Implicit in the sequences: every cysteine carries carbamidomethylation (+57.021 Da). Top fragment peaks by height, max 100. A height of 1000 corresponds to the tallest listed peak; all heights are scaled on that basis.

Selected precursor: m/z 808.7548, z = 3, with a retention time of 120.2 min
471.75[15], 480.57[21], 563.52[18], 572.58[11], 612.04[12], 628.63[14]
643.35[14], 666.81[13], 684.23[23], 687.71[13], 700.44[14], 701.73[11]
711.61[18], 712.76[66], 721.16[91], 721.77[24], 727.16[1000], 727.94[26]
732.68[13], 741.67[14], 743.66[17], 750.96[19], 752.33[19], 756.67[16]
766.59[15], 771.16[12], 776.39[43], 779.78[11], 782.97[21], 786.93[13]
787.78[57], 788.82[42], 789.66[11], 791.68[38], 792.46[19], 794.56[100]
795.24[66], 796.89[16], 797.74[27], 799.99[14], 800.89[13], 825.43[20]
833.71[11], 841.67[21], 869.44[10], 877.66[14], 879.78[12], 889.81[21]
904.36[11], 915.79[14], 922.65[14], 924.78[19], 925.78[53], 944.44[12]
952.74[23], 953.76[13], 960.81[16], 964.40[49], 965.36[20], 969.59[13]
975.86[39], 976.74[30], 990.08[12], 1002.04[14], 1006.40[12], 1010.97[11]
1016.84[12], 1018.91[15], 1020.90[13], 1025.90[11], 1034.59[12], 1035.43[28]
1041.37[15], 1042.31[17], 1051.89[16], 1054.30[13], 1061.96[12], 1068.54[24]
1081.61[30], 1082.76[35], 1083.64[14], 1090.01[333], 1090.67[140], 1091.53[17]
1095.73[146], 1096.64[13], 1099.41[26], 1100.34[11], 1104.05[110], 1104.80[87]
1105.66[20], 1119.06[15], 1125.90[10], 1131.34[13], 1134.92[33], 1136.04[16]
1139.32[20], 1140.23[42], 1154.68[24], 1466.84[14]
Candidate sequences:
1. VFPMTAEGK[Carbamyl]QKLEQELEYLK, likely
2. VFPMTAEGKQK[Carbamyl]LEQELEYLK, unlikely
The doubt is over which residue is modified.
Ions assigned for the leading candidate: 721.16 [y18-NH3³⁺ or y18-H2O³⁺], 727.16 [y18³⁺], 794.56 [y6], 889.81 [y14²⁺], 975.86 [y16²⁺], 1090.01 [y18²⁺]

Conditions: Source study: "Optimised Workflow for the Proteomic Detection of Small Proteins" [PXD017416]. The biological source of the sample is Bacillus subtilis subsp. subtilis str. 168. The sample: strain: 168 trp+; material: cells; extract: Lys-C digest; method: LTQ Orbitrap Elite, CID. Fragmentation | CID. Fragments were measured at unit resolution, so match them within 0.5 m/z.